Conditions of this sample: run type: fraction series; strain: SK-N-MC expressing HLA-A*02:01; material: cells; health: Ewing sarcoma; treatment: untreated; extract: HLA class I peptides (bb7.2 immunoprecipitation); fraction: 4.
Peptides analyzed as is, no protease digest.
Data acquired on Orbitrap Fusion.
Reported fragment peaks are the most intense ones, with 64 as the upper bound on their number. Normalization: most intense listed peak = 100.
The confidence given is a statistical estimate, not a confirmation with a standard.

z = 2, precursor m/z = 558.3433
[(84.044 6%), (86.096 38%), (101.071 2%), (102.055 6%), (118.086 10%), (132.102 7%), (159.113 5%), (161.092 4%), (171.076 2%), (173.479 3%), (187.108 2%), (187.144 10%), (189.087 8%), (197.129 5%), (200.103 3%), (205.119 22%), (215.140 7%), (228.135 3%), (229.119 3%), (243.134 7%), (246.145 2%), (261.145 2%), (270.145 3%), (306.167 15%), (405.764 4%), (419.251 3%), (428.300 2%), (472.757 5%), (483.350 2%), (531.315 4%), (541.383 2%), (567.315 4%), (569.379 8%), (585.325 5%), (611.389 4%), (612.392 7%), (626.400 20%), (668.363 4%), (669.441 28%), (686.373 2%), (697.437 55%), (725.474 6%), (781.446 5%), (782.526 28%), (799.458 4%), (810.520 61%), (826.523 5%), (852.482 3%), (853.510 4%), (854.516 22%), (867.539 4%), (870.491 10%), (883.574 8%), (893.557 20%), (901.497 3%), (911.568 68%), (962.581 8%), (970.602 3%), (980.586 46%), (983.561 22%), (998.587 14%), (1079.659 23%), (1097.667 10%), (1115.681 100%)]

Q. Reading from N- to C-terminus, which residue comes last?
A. Valine [V].

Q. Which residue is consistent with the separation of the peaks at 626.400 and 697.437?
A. With a residue mass of 71.037, alanine (A) matches the gap of 71.037.

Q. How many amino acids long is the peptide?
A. The peptide is 11 residues long.

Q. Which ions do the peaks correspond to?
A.
mz,ion
118.09,y1 +V
205.12,y2 +S
306.17,y3 +T
419.25,y4 +I
569.38,b5
626.40,b6 +G
697.44,b7 +A
810.52,b8 +I
405.76,b8++
911.57,b9 +T
187.11,y2-H2O
893.56,b9-H2O
980.59,b10-H2O
541.38,a5
669.44,a7
782.53,a8
883.57,a9
1115.68,parent
161.09,TS-CO internal
171.08,TS-H2O internal
187.14,IT-CO internal
189.09,TS internal
197.13,IT-H2O internal
215.14,IT internal
86.10,immonium L/I

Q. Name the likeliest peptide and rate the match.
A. RLSVLGAITSV (confidence 99%)

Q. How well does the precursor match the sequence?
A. The calculated m/z comes out at 558.3428, for an error of +0.9 ppm.

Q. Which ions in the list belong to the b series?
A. b5, b6, b7, b8 and b9.